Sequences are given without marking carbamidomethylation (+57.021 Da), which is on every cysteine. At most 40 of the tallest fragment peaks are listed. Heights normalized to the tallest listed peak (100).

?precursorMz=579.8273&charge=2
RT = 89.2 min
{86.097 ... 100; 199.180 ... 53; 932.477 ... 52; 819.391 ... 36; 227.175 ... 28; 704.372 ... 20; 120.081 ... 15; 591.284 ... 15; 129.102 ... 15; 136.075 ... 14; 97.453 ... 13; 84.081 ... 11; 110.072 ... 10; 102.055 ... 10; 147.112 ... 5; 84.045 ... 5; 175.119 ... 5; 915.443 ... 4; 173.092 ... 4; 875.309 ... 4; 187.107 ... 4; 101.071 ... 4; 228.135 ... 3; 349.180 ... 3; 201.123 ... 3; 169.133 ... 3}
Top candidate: LILDLNQSSR
Confidence in the match: very high, 99%
PTMs: none; Chemical formula: C49H87N15O17; Mass error: -0.3 ppm; Matched intensity: 75%; Protein match: StAR-related lipid transfer protein, putative (PBANKA_0208900, A0A509AGP0); Protein positions: 341-350
Ion assignments: 86.097 is immonium L/I | 199.180 is a_2 | 932.477 is y_8 | 819.391 is y_7 | 227.175 is b_2 | 704.372 is y_6 | 591.284 is y_5 | 84.045 is immonium Q-NH3 | 175.119 is y_1 | 915.443 is y_8-NH3 | 101.071 is immonium Q | 228.135 is LN internal | 349.180 is y_3

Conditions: Cleavage enzyme: trypsin. Which instrument? Q Exactive Plus.